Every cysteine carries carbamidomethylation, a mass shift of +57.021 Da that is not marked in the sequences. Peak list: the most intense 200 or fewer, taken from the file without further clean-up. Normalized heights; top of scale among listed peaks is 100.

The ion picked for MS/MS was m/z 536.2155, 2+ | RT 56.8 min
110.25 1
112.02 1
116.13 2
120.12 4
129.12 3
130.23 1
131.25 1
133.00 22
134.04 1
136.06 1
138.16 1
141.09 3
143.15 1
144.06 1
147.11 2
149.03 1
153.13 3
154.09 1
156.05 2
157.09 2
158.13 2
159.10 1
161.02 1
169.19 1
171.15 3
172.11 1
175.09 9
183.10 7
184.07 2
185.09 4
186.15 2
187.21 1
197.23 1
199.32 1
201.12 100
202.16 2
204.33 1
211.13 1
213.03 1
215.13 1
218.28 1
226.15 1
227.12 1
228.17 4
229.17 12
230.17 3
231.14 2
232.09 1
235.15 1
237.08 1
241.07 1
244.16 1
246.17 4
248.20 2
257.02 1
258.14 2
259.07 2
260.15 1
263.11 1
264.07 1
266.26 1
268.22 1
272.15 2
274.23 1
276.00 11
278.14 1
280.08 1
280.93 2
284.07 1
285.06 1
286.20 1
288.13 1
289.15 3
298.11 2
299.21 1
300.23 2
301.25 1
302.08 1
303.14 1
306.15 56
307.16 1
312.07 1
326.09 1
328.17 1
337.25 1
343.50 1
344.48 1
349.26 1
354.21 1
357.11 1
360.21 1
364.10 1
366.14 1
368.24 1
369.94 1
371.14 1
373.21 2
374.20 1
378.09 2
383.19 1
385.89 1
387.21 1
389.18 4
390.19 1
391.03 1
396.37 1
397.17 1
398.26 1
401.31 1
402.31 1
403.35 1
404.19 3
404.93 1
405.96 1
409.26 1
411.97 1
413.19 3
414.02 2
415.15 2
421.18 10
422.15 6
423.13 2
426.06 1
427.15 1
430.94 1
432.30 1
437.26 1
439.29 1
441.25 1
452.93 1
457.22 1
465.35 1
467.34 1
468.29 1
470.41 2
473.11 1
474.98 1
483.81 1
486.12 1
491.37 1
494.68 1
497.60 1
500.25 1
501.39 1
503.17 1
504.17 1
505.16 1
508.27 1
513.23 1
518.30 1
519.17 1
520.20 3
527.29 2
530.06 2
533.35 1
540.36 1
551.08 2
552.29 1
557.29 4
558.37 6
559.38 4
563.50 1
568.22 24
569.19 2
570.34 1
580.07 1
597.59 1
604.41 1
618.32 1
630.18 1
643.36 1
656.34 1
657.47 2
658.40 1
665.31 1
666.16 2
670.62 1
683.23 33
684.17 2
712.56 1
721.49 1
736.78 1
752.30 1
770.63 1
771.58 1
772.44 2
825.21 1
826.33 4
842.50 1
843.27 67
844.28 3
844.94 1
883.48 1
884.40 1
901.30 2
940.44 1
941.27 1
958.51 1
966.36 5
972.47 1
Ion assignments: 120.12 [imm(F)], 175.09 [y1], 201.12 [a2], 229.17 [b2], 276.00 [y4-H2O^2+ or y4-NH3^2+], 289.15 [y2-NH3], 306.15 [y2], 389.18 [b3], 390.19 [b3 13C], 404.19 [y3-NH3], 421.18 [y3], 568.22 [y4], 569.19 [y4 13C], 683.23 [y5], 684.17 [y5 13C], 826.33 [y6-NH3], 843.27 [y6], 844.28 [y6 13C]
Shortlist:
1. DLCDFDMR | 99%
Monoisotopic mass: 1070.4161 Da
Error: +0.3 ppm
Matched intensity: 58%
Source protein: Uncharacterized protein (SPN3US_0039, G5DED2)
Protein's organism: Salmonella phage
Order not shown by the fragments: D1-L2

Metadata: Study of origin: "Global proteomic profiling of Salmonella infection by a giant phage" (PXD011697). The biological material was derived from Salmonella phage SPN3US. Conditions of this sample: material: cells; medium: M9CA medium with glucose. Enzyme: trypsin. The data come from Orbitrap Fusion Lumos. Fragment tolerance: 0.5 m/z.